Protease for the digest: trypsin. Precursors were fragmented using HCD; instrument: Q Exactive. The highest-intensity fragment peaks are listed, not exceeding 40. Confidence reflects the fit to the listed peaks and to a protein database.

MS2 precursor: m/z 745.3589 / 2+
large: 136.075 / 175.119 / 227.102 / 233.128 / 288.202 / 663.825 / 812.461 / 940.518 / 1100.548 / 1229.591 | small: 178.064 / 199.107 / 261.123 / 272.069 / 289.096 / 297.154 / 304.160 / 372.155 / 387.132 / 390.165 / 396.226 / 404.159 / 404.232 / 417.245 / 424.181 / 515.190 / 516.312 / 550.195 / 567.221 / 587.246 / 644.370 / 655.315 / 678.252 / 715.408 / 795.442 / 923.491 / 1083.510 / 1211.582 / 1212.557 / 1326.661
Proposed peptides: {"YPEC(cam)QPAQVIER": "99%"}
Mods: carbamidomethylation on C4 | Elemental formula: C64H100N18O21S | Precursor mass error: +0.1 ppm | Explained intensity: 86% | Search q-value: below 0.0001 | Neutral mass: 1488.703 Da | Order taken from the database: none
What each peak is:
812.461 → y7
1100.548 → y9
1229.591 → y10
227.102 → internal PE
175.119 → y1
136.075 → imm(Y)
940.518 → y8
663.825 → y11^2
233.128 → a2
387.132 → internal PEC(cam)
261.123 → b2
515.190 → internal PEC(cam)Q
199.107 → internal PE-CO
390.165 → b3
289.096 → internal C(cam)Q
516.312 → y4
417.245 → y3
678.252 → b5
923.491 → y8-NH3
715.408 → y6
644.370 → y5
304.160 → y2
550.195 → b4
297.154 → internal QPA
655.315 → y11-NH3^2
1211.582 → y10-H2O
372.155 → b3-H2O
1212.557 → y10-NH3